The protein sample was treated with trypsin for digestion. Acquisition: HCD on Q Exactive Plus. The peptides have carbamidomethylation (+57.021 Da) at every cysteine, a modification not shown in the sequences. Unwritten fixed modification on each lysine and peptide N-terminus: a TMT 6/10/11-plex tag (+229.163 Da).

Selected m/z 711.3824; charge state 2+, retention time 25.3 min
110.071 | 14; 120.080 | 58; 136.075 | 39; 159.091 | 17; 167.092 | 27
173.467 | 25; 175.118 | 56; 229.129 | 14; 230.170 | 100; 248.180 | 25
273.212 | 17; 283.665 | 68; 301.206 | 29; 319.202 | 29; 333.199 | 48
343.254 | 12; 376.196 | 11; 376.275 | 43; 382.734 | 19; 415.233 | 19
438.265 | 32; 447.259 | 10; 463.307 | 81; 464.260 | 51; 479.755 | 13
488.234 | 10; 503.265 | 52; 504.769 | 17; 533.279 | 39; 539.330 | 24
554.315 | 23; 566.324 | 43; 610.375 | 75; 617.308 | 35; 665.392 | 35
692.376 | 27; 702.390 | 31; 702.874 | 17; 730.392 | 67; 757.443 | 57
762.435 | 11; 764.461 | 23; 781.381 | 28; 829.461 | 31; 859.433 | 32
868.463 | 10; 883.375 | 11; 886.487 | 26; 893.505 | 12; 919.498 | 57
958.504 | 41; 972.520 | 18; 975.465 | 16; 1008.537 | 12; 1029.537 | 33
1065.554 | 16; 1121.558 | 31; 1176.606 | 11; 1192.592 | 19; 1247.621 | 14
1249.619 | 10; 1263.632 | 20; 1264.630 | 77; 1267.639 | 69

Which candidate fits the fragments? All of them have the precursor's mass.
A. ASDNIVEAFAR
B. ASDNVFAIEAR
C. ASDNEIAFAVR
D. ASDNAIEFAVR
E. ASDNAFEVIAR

A, i.e. ASDNIVEAFAR. Matched b and y ions by option: 13 for A, 7 for B, 7 for C, 6 for D and 7 for E.

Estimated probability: 99%
Assignments: y1 = 175.12 | y4 = 464.26 | y6 = 692.38 | y8 = 919.50 | y10 = 1121.56 | b1 = 301.21 | b3 = 503.27 | b4 = 617.31 | b5 = 730.39 | b6 = 829.46 | b7 = 958.50 | b8 = 1029.54 | b9 = 1176.61 | y2-17 = 229.13 | y3-17 = 376.20 | a1 = 273.21 | p-17^2 = 702.87 | F immonium = 120.08 | cleaved tag = 230.17